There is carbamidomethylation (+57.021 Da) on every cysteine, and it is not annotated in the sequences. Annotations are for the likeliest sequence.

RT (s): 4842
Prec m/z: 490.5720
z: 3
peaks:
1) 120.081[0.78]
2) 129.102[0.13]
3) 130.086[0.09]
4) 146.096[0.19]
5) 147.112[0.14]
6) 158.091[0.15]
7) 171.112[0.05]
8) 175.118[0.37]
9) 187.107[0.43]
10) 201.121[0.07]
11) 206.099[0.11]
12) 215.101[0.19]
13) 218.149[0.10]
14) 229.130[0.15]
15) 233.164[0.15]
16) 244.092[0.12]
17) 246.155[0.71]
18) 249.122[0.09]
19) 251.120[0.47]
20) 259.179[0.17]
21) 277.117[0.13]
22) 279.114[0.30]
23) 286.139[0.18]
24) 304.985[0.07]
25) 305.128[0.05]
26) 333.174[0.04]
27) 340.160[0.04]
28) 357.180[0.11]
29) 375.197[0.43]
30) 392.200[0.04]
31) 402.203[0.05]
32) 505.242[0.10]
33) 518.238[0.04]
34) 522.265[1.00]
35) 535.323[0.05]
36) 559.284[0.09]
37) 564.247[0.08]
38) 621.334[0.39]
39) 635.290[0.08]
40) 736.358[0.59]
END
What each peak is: 175.118 is y1, 246.155 is y2, 375.197 is y3, 522.265 is y4, 621.334 is y5, 736.358 is y6, 279.114 is b2, 392.200 is b3, 564.247 is b5, 635.290 is b6, 158.091 is y1-NH3, 229.130 is y2-NH3, 505.242 is y4-NH3, 251.120 is a2, 171.112 is int(LG), 187.107 is int(VD-CO), 215.101 is int(VD), 244.092 is int(GDA), 249.122 is int(FE-CO), 277.117 is int(FE), 286.139 is int(LGD), 120.081 is Imm-F
Potential peptides:
#1 MFLGDAVDVFEAR - high, 99%
Mods: none
Molecular formula: C66H100N16O20S
Theoretical neutral mass: 1468.7021 Da
Error: -5.4 ppm
Backbone bonds with an ion: 10 of 12
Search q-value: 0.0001
Order not shown by the fragments: M1-F2, G4-D5

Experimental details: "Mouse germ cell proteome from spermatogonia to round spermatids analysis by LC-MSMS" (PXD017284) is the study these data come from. Taxonomy: Mus musculus. Enzymatic digestion was performed using trypsin. The spectra come from Q Exactive HF, and fragmentation was by HCD.